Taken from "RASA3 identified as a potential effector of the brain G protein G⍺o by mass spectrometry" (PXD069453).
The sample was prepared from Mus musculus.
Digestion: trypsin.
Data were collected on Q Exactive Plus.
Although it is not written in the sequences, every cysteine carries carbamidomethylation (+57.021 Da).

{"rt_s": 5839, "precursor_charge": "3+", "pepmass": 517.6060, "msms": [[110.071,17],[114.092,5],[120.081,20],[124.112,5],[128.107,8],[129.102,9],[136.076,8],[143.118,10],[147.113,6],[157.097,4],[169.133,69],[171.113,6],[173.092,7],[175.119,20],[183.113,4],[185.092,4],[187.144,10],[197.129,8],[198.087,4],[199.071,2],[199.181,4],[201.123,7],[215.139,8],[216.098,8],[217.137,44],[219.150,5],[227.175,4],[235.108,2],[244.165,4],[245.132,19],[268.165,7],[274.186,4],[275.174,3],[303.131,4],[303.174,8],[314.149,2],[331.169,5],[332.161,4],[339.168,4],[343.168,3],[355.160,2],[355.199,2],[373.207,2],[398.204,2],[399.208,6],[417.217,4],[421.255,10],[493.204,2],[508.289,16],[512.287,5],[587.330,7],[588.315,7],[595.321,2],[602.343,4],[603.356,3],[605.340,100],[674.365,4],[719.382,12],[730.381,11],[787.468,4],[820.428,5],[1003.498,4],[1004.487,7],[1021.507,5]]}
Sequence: LMATLSNTNPSFVR 99%
Molecular formula: C67H111N19O21S | Theoretical neutral mass: 1549.7923 Da | Share of listed intensity explained: 63% | Backbone bonds with an ion: 10 of 13 | From protein: Myosin-14 (Myh14, Q6URW6) | Location: 685-698 | Species: Mus musculus | Neutral mass: 1549.796 Da
Annotation: 120.081 = immonium F | 157.097 = int(PS-CO) | 173.092 = int(AT) | 175.119 = y1 | 183.113 = int(LS-H2O) | 185.092 = int(PS) | 187.144 = int(TL-CO) | 197.129 = int(TL-H2O) | 198.087 = int(NT-H2O) | 201.123 = int(LS) | 215.139 = int(TL) | 216.098 = int(NT) | 217.137 = a2 | 235.108 = int(SF) | 245.132 = b2 | 274.186 = y2 | 303.131 = int(SNT) | 303.174 = y5²⁺ | 314.149 = int(PSF-H2O) | 332.161 = int(PSF) | 373.207 = int(ATLS) | 399.208 = b4-H2O | 417.217 = b4 | 421.255 = y3 | 508.289 = y4 | 512.287 = b5-H2O | 587.330 = y5-H2O | 588.315 = y5-NH3 | 605.340 = y5 | 719.382 = y6 | 820.428 = y7 | 1003.498 = y9-H2O | 1004.487 = y9-NH3 | 1021.507 = y9